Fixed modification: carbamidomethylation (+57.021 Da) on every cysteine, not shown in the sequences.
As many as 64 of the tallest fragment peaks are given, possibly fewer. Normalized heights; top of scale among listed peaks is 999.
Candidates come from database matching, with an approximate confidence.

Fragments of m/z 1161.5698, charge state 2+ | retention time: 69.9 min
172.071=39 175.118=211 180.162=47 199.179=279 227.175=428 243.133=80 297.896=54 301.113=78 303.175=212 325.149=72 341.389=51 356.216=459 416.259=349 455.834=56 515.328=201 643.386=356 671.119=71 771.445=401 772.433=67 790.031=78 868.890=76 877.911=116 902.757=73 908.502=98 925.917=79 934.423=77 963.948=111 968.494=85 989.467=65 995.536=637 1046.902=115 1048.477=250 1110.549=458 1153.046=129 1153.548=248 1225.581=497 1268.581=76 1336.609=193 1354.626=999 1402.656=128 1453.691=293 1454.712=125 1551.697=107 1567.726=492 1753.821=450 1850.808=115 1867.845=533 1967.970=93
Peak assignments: 175.118: y1 +R, 303.175: y2 +Q, 416.259: y3 +I, 515.328: y4 +V, 643.386: y5 +Q, 771.445: y6 +Q, 908.502: y7 +H, 995.536: y8 +S, 1110.549: y9 +D, 1225.581: y10 +D, 1354.626: y11 +E, 1453.691: y12 +V, 1567.726: y13 +N, 1753.821: y15 +GE, 1867.845: y16 +N, 934.423: y16²⁺, 1048.477: y18²⁺ +EV, 227.175: b2 +II, 356.216: b3 +E, 968.494: b9, 1551.697: b14, 1336.609: y11-H2O, 868.890: y15-NH3²⁺, 1850.808: y16-NH3, 925.917: y16-NH3²⁺, 199.179: a2, 1153.046: precursor-NH3²⁺, 172.071: int(NG), 243.133: int(IE), 301.113: int(NGE), 1153.548: precursor-NH3²⁺ 13C
Putative peptide: IIEVNGENVEDDSHQQVIQR (near certain, 99%)
Molecular formula: C96H156N30O37; Theoretical neutral mass: 2321.1248 Da; Mass error: +0.1 ppm; Bonds covered: 17 of 19; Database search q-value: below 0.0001; From protein: SLC9A3R1 (MEDL_3036, A0A8S3PUB7); Protein's organism: Mytilus edulis; Order not fixed by the main ion series: G6-E7

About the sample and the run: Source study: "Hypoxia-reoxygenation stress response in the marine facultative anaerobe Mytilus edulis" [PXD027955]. The sample derives from Mytilus edulis. Sample details: material: digestive gland mitochondria; extract: phosphoprotein enrichment; treatment: normoxic control. Digestion of the proteins employed trypsin. The instrument used was Q Exactive.